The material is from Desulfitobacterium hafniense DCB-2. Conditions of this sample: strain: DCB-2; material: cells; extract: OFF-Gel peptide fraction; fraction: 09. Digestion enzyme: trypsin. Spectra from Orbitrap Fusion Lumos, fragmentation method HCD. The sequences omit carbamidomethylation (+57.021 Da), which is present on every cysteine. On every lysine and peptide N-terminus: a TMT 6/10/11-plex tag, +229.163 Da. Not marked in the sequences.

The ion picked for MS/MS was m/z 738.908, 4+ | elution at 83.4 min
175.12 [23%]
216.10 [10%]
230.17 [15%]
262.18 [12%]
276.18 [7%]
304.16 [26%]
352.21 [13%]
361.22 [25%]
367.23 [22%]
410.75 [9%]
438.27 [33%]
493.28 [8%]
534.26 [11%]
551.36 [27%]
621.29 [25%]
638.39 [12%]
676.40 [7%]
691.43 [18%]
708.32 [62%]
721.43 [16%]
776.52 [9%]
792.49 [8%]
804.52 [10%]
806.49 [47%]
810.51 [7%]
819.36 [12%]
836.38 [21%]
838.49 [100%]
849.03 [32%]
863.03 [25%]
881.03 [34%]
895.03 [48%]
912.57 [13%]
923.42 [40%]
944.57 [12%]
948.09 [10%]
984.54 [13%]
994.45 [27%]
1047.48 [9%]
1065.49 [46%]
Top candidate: HAISTVM[Oxidation]PLRPINLVAASQSSTEER
Match confidence: 0.99
Alternatives: none in contention
PTMs: oxidation on M7
Calculated mass: 2951.5701 Da
Matched intensity: 76%
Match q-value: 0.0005
Protein: RNA-binding protein Hfq (hfq, B8FWE3)
Taxon: Desulfitobacterium hafniense
Measured neutral mass: 2951.603 Da
Order not shown by the fragments: T5-M7, P8-R10, P11-N13, T22-E23
Matched peaks:
mz,ion
175.12,y_1+
304.16,y_2+
534.26,y_4+
621.29,y_5+
708.32,y_6+
836.38,y_7+
923.42,y_8+
994.45,y_9+
1065.49,y_10+
984.54,y_18++
367.23,b_1+
438.27,b_2+
551.36,b_3+
276.18,b_3++
638.39,b_4+
493.28,b_7++
676.40,b_10++
838.49,b_13++
895.03,b_14++
944.57,b_15++
819.36,y_7-NH3+
1047.48,y_10-H2O+
721.43,b_5-H2O+
361.22,b_5-H2O++
410.75,b_6-H2O++
216.10,internal SQ
691.43,internal PLRPIN
230.17,intact tag